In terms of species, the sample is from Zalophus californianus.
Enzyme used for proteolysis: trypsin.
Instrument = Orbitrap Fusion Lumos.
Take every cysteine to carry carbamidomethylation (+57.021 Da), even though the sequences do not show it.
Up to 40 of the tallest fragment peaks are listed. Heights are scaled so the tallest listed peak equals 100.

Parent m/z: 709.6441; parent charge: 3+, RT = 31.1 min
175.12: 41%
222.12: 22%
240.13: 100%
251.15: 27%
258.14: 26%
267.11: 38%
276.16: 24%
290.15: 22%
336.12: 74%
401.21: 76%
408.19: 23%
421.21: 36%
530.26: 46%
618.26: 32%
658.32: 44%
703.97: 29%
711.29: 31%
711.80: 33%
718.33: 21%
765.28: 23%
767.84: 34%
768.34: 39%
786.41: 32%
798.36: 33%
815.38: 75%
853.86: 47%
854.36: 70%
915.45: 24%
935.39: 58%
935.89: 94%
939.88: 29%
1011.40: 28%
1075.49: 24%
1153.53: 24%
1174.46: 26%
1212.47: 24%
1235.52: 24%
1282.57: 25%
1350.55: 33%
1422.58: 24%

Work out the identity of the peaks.
175.12,y1
240.13,b2-18
258.14,b2
336.12,int. YGD
401.21,y3
421.21,b3
530.26,y4
618.26,y9^2+
658.32,y5
703.97,prec-17^3+
711.29,y11^2+
711.80,y11^2+ isotope
767.84,y12^2+
768.34,y12^2+ isotope
786.41,y6
853.86,y14^2+
854.36,y14^2+ isotope
915.45,y7
935.39,y15^2+
935.89,y15^2+ isotope
1075.49,y8
1212.47,b10
1235.52,y9
1350.55,y10

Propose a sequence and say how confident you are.
- EKYGDLADCCEKQEPER [0.99]

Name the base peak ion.
For m/z 240.13, the assignment is b2-18: the first 2 residues (EK), charge 1+ after loss of water.

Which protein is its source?
Albumin (ALB, A0A6J2DJK1), residues 106 to 122.

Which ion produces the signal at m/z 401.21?
m/z 401.21 corresponds to y3, i.e. the last 3 residues (PER), charge 1+.